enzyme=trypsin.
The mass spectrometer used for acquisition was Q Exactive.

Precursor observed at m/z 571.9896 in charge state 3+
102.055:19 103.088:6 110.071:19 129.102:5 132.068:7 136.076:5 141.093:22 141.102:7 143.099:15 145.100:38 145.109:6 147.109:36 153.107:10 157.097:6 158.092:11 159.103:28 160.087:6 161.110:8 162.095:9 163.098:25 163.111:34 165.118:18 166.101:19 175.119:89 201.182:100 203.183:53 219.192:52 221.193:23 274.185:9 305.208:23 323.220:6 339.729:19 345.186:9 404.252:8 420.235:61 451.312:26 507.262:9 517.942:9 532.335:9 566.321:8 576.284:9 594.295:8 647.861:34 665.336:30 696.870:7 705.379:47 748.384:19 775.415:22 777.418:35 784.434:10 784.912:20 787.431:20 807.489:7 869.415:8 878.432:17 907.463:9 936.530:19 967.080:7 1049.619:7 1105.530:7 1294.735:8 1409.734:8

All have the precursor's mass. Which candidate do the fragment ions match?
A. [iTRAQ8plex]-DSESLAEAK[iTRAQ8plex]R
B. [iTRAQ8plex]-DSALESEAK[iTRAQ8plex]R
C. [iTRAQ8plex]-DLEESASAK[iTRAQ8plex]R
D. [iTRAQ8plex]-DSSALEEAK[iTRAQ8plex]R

Result: D, [iTRAQ8plex]-DSSALEEAK[iTRAQ8plex]R. Series b and y, matched ions: 9 for A, 9 for B, 6 for C and 13 for D.

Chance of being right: 99%
Fragment assignments: imm E (102.055), y1-NH3 (158.092), y1 (175.119), intact tag (305.208), y3(2+) (339.729), y4(2+) (404.252), b1 (420.235), b2 (507.262), parent-NH3(3+) (566.321), b3-H2O (576.284), b3 (594.295), y9(2+) (647.861), b4 (665.336), y4 (807.489), b6 (907.463), y5 (936.530), y6 (1049.619), y9 (1294.735)